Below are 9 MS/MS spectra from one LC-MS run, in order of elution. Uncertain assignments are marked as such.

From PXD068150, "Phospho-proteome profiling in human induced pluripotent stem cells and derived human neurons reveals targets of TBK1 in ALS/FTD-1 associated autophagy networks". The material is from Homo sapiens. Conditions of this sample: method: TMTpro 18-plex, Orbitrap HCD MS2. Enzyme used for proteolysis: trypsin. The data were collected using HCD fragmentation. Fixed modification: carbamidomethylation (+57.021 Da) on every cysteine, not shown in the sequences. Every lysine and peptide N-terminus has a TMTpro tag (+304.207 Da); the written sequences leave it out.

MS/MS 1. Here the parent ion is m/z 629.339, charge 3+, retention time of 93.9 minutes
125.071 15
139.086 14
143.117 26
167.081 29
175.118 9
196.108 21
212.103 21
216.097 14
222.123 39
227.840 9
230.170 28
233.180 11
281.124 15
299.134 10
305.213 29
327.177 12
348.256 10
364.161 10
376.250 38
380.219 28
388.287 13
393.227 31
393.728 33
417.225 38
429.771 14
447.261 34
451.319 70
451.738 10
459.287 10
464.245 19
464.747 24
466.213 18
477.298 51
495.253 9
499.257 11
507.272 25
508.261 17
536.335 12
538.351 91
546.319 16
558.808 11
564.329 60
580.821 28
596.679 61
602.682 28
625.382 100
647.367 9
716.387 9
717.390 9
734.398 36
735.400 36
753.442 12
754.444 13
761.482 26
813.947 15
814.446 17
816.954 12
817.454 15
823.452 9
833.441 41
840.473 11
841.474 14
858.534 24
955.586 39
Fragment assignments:
451.319,y1
596.679,precursor-H3PO4+++
833.441,b5-H3PO4
955.586,y7
417.225,b5-H3PO4++
305.213,tag ion
761.482,y5
507.272,b2
858.534,y6
212.103,int PGG
466.213,b5++
429.771,y6++
Leading candidate: SDSRT[+79.9663]PPPGGVK
Match confidence: toss-up, 45%
Other contenders: SDS[+79.9663]RTPPPGGVK - long shot, 20%

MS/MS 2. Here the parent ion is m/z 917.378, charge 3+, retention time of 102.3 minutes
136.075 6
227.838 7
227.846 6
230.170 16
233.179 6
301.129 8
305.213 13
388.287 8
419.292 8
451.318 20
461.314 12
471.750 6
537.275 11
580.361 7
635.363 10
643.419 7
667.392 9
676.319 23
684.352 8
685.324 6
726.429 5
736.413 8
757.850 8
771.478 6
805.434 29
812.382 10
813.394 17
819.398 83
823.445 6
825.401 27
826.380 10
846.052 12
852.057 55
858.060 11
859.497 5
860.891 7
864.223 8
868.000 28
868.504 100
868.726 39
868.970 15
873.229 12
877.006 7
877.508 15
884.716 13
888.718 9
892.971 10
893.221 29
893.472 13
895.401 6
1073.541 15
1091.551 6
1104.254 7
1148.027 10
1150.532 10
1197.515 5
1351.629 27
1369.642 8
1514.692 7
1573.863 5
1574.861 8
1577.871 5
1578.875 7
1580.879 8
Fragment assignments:
1351.629,b8-H3PO4
676.319,b8-H3PO4++
451.318,y1
1073.541,b6-H3PO4
884.716,precursor-H3PO4+++
305.213,tag ion
461.314,b1
537.275,b6-H3PO4++
826.380,b10-H3PO4++
667.392,y3
757.850,b9-H3PO4++
736.413,y4-H3PO4
580.361,y2
1514.692,b9-H3PO4
136.075,immonium Y
726.429,b3
Leading candidate: RHQYS[+79.9663]DYDYHS[+79.9663]S[+79.9663]SEK
Match confidence: very likely, 85%
Other contenders: none in contention
Chemical formula: C97[13C]14H165N26[15N]4O45P3
Calculated mass: 2749.1109 Da

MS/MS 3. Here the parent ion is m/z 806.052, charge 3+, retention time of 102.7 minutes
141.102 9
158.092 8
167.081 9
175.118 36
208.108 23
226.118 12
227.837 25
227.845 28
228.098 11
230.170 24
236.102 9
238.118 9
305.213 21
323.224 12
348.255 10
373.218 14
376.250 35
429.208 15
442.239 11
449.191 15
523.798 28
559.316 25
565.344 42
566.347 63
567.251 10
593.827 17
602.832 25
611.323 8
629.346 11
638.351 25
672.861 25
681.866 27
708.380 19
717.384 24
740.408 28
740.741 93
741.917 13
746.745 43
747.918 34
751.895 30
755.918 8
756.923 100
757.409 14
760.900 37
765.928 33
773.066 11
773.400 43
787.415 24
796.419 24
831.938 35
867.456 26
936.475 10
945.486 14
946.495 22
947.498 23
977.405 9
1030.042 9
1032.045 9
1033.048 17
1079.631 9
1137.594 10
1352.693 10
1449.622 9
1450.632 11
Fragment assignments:
760.900,b14++
831.938,b16++
751.895,b14-H2O++
523.798,b8++
681.866,b12++
867.456,b17++
602.832,b10++
672.861,b12-H2O++
638.351,b11++
559.316,b9++
717.384,b13++
787.415,b15-H2O++
796.419,b15++
305.213,tag ion
708.380,b13-H2O++
593.827,b10-H2O++
429.208,y6
945.486,b19-H3PO4++
226.118,int PAG
629.346,b11-H2O++
Leading candidate: RSTAPSAAASASASAAASS[+79.9663]PAGGGA
Match confidence: likely, 70%
Other contenders: RSTAPSAAASASASAAAS[+79.9663]SPAGGGA - long shot, 20%

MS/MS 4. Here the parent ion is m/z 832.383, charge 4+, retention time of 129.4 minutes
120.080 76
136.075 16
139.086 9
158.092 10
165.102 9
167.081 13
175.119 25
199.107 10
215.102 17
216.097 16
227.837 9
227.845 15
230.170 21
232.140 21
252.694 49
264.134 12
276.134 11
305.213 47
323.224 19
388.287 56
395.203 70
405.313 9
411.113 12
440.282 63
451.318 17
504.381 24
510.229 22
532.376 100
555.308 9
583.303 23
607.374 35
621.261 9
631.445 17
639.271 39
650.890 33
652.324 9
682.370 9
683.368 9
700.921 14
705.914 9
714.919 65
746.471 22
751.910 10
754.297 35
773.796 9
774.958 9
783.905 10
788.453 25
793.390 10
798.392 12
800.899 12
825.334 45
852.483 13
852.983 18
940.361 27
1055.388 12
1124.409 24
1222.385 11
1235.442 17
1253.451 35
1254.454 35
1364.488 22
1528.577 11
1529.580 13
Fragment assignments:
120.080,immonium F
395.203,y3
305.213,tag ion
825.334,y7
639.271,y5
1254.454,y11-H3PO4 M+1
754.297,y6
1253.451,y11-H3PO4
940.361,y8
175.119,y1
1124.409,y10-H3PO4
510.229,y4
746.471,int KVVD
232.140,y2
631.445,int KVV
136.075,immonium Y
1529.580,y13-H3PO4 M+1
1055.388,y9
1528.577,y13-H3PO4
1222.385,y10
158.092,y1-NH3
621.261,y5-H2O
Leading candidate: N[+0.9840]RKVVDYSQFQES[+79.9663]DDADEDYGR as its M+1 isotope
Match confidence: likely, 70%
Other contenders: NRKVVDYSQ[+0.9840]FQES[+79.9663]DDADEDYGR as its M+1 isotope - long shot, 10%

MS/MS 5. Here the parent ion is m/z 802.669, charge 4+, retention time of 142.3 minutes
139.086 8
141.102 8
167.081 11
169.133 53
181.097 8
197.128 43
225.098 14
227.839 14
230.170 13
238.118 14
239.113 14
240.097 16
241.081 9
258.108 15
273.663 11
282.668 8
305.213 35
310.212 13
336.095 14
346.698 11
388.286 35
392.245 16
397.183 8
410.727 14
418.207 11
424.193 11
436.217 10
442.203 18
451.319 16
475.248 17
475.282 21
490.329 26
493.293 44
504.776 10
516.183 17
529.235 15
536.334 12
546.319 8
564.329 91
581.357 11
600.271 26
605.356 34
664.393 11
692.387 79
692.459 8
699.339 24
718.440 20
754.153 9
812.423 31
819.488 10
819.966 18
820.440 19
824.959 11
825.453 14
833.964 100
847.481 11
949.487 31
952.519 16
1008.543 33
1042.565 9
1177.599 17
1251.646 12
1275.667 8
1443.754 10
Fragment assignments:
833.964,b10++
564.329,b3
692.387,b4
169.133,int PV-CO
493.293,b2
197.128,int PV
305.213,tag ion
605.356,int DGK
1008.543,y10
812.423,y8
949.487,b6
600.271,y6
490.329,int GK
699.339,y7
475.282,b2-H2O
718.440,int LDGK
820.440,b5
442.203,y4
1177.599,b8
952.519,b13-H3PO4++
392.245,b1
240.097,int QE-H2O
529.235,y5
258.108,int QE
225.098,int SH
239.113,int HT
336.095,int PAS[+79.9663]
825.453,b10-NH3++
310.212,int PVI
536.334,a3
424.193,y4-H2O
824.959,b10-H2O++
664.393,a4
1443.754,y15-H3PO4
504.776,y10++
546.319,b3-H2O
397.183,int ASHT
1275.667,y13-H3PO4
Leading candidate: STAQQELDGKPAS[+79.9663]PTPVIVASHTAN
Match confidence: likely, 80%
Other contenders: STAQQELDGKPASPT[+79.9663]PVIVASHTAN - long shot, 15%

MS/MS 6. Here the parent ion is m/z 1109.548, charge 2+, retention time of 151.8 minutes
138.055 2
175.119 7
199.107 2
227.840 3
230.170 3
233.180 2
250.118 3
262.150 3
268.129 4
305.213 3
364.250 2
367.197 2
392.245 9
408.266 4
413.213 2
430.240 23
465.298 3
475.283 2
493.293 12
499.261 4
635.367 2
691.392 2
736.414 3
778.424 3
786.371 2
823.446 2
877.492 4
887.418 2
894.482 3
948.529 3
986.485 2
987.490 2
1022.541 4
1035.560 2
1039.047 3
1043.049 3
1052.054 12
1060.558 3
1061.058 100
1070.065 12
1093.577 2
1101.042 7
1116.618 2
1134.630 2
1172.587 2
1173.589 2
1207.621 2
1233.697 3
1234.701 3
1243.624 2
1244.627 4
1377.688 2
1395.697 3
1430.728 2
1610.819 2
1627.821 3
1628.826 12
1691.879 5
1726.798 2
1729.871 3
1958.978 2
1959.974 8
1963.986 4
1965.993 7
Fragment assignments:
430.240,y4
493.293,b2
392.245,b1
1101.042,precursor-NH3++
175.119,y1
877.492,b6
499.261,y5-H3PO4
305.213,tag ion
1234.701,b10 M+1
778.424,b5
465.298,a2
262.150,y2
1627.821,y17-H3PO4
1233.697,b10
948.529,b7
1060.558,precursor-H3PO4++
475.283,b2-H2O
1134.630,b9
1243.624,y13-H3PO4
691.392,b4
1035.560,b8
1116.618,b9-H2O
1173.589,y12-H3PO4 M+1
887.418,y9-H3PO4
987.490,y10-H3PO4 M+1
786.371,y8-H3PO4
986.485,y10-H3PO4
1172.587,y12-H3PO4
364.250,a1
413.213,y4-NH3
Leading candidate: STPTSVASVVTSAES[+79.9663]PASR
Match confidence: very likely, 95%
Other contenders: none in contention
Chemical formula: C83[13C]7H154N23[15N]2O37P
Calculated mass: 2217.0851 Da

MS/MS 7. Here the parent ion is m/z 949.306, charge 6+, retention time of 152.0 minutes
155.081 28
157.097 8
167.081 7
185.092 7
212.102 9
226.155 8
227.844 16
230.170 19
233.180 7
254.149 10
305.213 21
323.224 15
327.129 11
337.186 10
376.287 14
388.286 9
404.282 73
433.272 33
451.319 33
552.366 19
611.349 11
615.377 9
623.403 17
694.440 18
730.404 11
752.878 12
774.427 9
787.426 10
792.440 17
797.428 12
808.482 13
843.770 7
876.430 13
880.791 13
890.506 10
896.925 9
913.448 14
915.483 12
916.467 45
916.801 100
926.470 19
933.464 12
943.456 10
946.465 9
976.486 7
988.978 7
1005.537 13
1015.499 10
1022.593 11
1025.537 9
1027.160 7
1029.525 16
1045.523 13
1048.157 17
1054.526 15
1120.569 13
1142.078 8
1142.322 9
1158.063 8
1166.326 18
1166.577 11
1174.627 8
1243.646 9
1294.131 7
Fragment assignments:
404.282,b1
451.319,y1
305.213,tag ion
552.366,y2
694.440,y4
623.403,y3
1029.525,b7
376.287,a1
808.482,y5
915.483,b6
730.404,b4
327.129,int PND
1166.577,b9-NH3
787.426,b5
615.377,b3
774.427,y15+++
Leading candidate: VPNDGQNPGPEEEKLDESM[+15.9949]ERPES[+79.9663]PKEFLDLDNHNAATK as its M+1 isotope
Match confidence: likely, 70%
Other contenders: VPNDGQNPGPEEEKLDES[+79.9663]M[+15.9949]ERPESPKEFLDLDNHNAATK as its M+1 isotope - long shot, 15%

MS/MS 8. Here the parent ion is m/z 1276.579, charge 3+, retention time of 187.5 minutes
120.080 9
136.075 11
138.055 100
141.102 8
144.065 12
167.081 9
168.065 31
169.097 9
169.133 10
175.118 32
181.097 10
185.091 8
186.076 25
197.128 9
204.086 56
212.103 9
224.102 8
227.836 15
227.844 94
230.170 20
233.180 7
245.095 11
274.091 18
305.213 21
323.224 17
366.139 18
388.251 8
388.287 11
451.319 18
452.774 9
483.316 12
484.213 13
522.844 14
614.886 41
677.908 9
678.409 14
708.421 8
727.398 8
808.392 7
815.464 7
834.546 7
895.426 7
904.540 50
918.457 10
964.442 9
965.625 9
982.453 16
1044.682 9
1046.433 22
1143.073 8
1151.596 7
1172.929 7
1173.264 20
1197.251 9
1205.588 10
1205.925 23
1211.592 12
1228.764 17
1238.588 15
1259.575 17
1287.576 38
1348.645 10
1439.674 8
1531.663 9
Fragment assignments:
614.886,y9++
175.118,y1
305.213,tag ion
1228.764,y9
982.453,b6
522.844,y7++
678.409,y11-H3PO4++ M+1
918.457,b6-CH4SO
1348.645,b10-H3PO4
1044.682,y7
120.080,immonium F
677.908,y11-H3PO4++
964.442,b6-H2O
834.546,y5
895.426,b5
808.392,b4
Leading candidate: M[+15.9949]QNNSSPSIS[+79.9663]PNTSFTS[+79.9663]DGS[+79.9663]PSPLGGIKR
Match confidence: long shot, 20%
Other contenders: M[+15.9949]QNNSSPSIS[+79.9663]PNTS[+79.9663]FTSDGS[+79.9663]PSPLGGIKR - long shot, 10%; M[+15.9949]QNNSSPS[+79.9663]ISPNTSFTS[+79.9663]DGS[+79.9663]PSPLGGIKR - long shot, 10%; M[+15.9949]QNNSSPS[+79.9663]ISPNTS[+79.9663]FTSDGS[+79.9663]PSPLGGIKR - long shot, 5%

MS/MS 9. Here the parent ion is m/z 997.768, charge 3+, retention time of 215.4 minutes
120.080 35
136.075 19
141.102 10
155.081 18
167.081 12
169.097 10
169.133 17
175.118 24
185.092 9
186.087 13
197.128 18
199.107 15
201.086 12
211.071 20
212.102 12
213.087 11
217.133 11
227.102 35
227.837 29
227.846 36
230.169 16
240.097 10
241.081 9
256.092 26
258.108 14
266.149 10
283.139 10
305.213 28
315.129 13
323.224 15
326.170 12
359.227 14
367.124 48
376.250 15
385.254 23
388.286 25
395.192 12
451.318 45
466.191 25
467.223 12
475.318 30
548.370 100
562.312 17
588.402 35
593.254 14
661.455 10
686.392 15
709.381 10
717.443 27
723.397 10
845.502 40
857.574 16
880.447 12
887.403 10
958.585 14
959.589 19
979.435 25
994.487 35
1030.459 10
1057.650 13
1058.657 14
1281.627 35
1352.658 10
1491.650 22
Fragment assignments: none
Leading candidate: not identified